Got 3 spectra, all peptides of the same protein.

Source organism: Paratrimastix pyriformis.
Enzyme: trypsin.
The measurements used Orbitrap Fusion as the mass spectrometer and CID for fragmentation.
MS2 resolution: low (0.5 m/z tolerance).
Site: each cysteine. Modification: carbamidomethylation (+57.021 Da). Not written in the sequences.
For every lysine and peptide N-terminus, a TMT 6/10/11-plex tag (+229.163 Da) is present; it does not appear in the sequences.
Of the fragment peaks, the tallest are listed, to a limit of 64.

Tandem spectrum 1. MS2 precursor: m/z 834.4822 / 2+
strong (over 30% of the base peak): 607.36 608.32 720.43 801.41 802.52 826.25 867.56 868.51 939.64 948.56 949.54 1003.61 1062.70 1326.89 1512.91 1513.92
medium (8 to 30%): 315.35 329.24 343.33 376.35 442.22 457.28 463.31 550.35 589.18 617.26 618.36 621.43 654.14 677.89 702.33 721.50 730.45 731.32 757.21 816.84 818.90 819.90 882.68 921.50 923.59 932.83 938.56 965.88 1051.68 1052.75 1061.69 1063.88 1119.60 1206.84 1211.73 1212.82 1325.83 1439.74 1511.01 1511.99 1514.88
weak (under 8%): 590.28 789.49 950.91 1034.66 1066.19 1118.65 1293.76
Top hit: INCLAFIGSSK
ID confidence: confident
Not ruled out: none
Annotated peaks: 607.36 -> y4; 720.43 -> y5; 801.41 -> b5; 608.32 -> y4 M+1; 867.56 -> y6; 948.56 -> b6; 1061.69 -> b7; 730.45 -> b4; 938.56 -> y7; 617.26 -> b3; 343.33 -> b1; 721.50 -> y5 M+1; 550.35 -> y3; 1325.83 -> y10; 463.31 -> y2; 702.33 -> a4; 1051.68 -> y8; 376.35 -> y1; 457.28 -> b2; 618.36 -> b3 M+1; 315.35 -> a1; 921.50 -> y7-NH3; 1211.73 -> y9; 1118.65 -> b8; 1034.66 -> y8-NH3

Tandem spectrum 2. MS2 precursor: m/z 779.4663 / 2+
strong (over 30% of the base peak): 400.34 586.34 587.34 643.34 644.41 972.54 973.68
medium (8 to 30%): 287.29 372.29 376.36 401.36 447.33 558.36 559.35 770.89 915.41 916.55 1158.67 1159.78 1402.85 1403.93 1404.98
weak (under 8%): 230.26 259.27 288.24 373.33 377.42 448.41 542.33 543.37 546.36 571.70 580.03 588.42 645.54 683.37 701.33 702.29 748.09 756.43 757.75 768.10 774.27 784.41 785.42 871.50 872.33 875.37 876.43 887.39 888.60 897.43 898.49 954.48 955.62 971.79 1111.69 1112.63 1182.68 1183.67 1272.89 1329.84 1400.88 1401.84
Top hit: GLWPTMPVAK
ID confidence: confident
Not ruled out: none
Annotated peaks: 586.34 -> b3; 972.54 -> y7; 643.34 -> y4; 400.34 -> b2; 558.36 -> a3; 915.41 -> b6; 372.29 -> a2; 376.36 -> y1; 447.33 -> y2; 1158.67 -> y8; 401.36 -> b2 M+1; 287.29 -> b1; 448.41 -> y2 M+1; 875.37 -> y6; 955.62 -> y7-NH3; 580.03 -> y8 2+; 377.42 -> y1 M+1; 1182.68 -> b9; 1111.69 -> b8; 784.41 -> b5; 897.43 -> b6-H2O; 683.37 -> b4; 954.48 -> y7-H2O; 259.27 -> a1; 546.36 -> y3

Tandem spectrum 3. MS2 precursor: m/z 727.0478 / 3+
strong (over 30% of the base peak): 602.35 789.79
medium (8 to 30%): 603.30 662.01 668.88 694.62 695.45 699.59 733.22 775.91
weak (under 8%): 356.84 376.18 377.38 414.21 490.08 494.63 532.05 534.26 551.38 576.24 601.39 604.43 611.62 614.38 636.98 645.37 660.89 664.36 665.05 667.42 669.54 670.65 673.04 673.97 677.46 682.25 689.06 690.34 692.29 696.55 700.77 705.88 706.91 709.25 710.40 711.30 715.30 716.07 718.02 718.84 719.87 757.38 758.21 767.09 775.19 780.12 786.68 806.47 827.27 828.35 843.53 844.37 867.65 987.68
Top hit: LAHLYCSM(+15.99)DQIPEK
ID confidence: confident
Not ruled out: none
Annotated peaks: 789.79 -> b11 2+; 602.35 -> y3; 603.30 -> y3 M+1; 733.22 -> b10 2+; 668.88 -> b9 2+; 715.30 -> y4; 664.36 -> b4; 843.53 -> y5; 376.18 -> y1; 551.38 -> b3

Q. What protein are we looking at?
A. Succinate-semialdehyde dehydrogenase, mitochondrial (PAPYR_4398, A0ABQ8UMG2).

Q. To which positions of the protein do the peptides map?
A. LAHLYCSMDQIPEK (23-36), GLWPTMPVAK (110-119), INCLAFIGSSK (272-282).

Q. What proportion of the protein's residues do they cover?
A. Coverage: 35 of 559 residues, 6%.